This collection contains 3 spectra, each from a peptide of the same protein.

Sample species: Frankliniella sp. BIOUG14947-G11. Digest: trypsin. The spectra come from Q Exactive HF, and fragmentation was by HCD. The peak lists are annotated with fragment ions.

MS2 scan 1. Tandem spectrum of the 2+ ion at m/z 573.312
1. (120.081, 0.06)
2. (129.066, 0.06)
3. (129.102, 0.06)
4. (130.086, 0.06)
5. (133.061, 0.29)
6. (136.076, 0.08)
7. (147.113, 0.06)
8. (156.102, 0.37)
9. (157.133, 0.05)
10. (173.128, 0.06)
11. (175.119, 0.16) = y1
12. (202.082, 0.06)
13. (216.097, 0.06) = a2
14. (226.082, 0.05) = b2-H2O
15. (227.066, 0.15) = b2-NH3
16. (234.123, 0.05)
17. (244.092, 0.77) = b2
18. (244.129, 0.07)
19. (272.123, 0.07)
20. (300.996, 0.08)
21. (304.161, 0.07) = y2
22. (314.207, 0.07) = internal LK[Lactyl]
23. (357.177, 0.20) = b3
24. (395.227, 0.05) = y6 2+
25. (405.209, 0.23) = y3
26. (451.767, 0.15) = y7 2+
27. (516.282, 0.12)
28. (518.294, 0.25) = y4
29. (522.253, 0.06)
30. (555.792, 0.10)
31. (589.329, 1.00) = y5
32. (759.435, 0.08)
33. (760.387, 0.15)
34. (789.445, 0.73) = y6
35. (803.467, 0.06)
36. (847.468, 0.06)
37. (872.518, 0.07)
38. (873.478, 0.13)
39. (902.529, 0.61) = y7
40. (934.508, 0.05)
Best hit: DQLK[Lactyl]ALTER
P(correct): 0.90

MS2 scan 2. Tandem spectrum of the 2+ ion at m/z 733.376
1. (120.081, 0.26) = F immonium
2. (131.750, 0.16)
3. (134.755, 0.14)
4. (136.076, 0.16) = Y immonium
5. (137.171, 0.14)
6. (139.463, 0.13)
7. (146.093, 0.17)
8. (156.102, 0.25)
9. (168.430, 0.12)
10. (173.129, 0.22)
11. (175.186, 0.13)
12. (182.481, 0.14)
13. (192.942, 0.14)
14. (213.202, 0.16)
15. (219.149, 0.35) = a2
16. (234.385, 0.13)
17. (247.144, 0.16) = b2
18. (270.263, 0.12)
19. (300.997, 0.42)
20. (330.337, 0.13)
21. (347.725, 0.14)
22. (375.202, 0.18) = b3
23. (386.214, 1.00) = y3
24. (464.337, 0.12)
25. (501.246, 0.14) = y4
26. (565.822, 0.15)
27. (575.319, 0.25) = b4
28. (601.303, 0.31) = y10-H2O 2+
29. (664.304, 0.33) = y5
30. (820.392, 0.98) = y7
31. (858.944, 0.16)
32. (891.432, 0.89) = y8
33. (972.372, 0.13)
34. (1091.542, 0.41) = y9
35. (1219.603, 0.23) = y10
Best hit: VFQK[Lactyl]AGVYDPNR
P(correct): 0.90

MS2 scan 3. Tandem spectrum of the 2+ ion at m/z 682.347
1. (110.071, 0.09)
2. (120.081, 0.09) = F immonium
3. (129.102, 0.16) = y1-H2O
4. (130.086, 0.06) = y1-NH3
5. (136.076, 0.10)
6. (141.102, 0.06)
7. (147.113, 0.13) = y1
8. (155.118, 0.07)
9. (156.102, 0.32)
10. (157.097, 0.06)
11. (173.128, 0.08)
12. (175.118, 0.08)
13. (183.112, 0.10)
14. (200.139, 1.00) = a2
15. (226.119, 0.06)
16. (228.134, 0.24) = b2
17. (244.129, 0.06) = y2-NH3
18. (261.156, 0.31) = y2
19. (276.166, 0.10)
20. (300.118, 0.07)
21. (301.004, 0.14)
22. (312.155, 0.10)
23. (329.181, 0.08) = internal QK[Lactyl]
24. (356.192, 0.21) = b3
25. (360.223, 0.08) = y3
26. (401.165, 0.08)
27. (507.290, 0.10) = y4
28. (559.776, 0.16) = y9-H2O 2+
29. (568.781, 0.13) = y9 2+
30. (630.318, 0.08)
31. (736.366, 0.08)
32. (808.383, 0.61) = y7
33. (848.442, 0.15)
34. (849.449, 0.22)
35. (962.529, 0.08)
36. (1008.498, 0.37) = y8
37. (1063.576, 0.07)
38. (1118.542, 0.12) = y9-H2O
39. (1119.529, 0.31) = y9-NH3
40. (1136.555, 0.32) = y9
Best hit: NIQK[Lactyl]GEDFVNK
P(correct): 0.90

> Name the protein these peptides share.
Malate dehydrogenase (LOC113208789, A0A6J1STB9, Frankliniella occidentalis).

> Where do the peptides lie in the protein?
VFQKAGVYDPNR (158-169), DQLKALTER (225-233), NIQKGEDFVNK (330-340).

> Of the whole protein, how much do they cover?
Covered: 32 of 341 residues = 9%.